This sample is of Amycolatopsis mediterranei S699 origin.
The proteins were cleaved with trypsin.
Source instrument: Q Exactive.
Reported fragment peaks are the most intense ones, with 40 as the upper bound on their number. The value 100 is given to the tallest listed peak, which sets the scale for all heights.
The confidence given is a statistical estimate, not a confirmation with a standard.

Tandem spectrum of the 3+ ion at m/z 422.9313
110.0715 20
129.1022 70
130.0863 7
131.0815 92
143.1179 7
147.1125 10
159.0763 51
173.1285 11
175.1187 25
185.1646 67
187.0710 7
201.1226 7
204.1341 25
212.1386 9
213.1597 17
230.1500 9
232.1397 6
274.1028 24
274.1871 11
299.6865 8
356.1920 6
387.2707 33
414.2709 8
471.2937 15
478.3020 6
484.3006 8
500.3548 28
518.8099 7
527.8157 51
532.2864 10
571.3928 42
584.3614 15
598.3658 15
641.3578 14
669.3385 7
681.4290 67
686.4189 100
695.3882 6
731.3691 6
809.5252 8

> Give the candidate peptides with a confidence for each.
VLSGTKPLGPLGK, probability 99%

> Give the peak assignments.
129.1022 (y1-H2O); 130.0863 (y1-NH3); 147.1125 (y1); 185.1646 (a2); 204.1341 (y2); 213.1597 (b2); 414.2709 (y4); 471.2937 (y5); 478.3020 (int. PLGPL); 484.3006 (y10(2+)); 518.8099 (y11-H2O(2+)); 527.8157 (y11(2+)); 584.3614 (y12(2+)); 681.4290 (y7); 809.5252 (y8)
Probable co-eluting peptide: SADALLVR [z=2] - 159.0763 (b2); 175.1187 (y1); 274.1028 (b3); 274.1871 (y2); 387.2707 (y3); 500.3548 (y4); 571.3928 (y5); 686.4189 (y6)